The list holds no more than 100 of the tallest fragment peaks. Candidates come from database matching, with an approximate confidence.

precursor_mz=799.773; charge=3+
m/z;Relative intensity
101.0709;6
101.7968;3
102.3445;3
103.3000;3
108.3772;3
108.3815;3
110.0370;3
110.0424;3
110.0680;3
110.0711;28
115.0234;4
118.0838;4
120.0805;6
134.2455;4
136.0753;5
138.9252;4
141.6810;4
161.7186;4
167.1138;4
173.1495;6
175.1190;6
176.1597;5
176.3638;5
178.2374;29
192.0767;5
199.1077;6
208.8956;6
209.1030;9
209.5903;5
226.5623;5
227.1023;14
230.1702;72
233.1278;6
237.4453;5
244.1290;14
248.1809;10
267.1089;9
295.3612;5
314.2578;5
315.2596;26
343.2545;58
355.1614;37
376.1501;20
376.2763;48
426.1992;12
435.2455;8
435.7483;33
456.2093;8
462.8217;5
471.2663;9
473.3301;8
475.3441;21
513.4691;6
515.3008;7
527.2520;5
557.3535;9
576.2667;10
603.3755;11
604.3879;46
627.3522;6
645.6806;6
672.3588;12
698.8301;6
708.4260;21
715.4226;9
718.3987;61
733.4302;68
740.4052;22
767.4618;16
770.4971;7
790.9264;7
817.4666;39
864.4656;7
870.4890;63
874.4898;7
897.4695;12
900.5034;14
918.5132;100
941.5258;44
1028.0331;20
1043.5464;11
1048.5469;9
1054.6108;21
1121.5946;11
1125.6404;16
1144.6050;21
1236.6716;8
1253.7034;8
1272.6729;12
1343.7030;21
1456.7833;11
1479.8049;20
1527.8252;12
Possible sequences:
1. (tmt)-LPYDVTPEQALAHEEVK(tmt) - 0.99
Explained intensity: 77% | Bonds covered: 14 of 16 | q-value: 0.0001 | Protein match: IQ motif containing GTPase activating protein 1 (IQGAP1, A0ABI7Y4J9) | Neutral mass: 2396.297 Da | Stretches of unproven order: P2-Y3, P7-E8
Interpreted peaks: 101.0709 [imm(Q)], 110.0711 [imm(H)], 136.0753 [imm(Y)], 199.1077 [internal TP], 209.1030 [internal AH], 227.1023 [internal PE], 230.1702 [intact tag], 267.1089 [internal HE], 315.2596 [a1+], 343.2545 [b1+], 355.1614 [internal PEQ], 376.1501 [internal PYD], 376.2763 [y1+], 426.1992 [internal PEQA], 435.7483 [y5++], 456.2093 [internal TPEQ], 471.2663 [y6++], 475.3441 [y2+], 576.2667 [internal PYDVT], 603.3755 [b3+], 604.3879 [y3+], 627.3522 [y9++], 715.4226 [y4-H2O+], 718.3987 [b4+], 733.4302 [y4+], 740.4052 [y11++], 790.9264 [y12++], 817.4666 [b5+], 870.4890 [y5+], 897.4695 [b14++], 900.5034 [b6-H2O+], 918.5132 [b6+], 941.5258 [y6+], 1028.0331 [y16++], 1054.6108 [y7+], 1125.6404 [y8+], 1144.6050 [b8+], 1236.6716 [y9-NH3+], 1253.7034 [y9+], 1272.6729 [b9+], 1343.7030 [b10+], 1456.7833 [b11+], 1479.8049 [y11+], 1527.8252 [b12+]

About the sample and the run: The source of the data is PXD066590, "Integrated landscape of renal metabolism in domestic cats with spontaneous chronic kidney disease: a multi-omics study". The analysed material came from Felis catus. Experimental condition: material: kidney medulla. Digestion enzyme: trypsin. Note that the instrument was Orbitrap Fusion Lumos.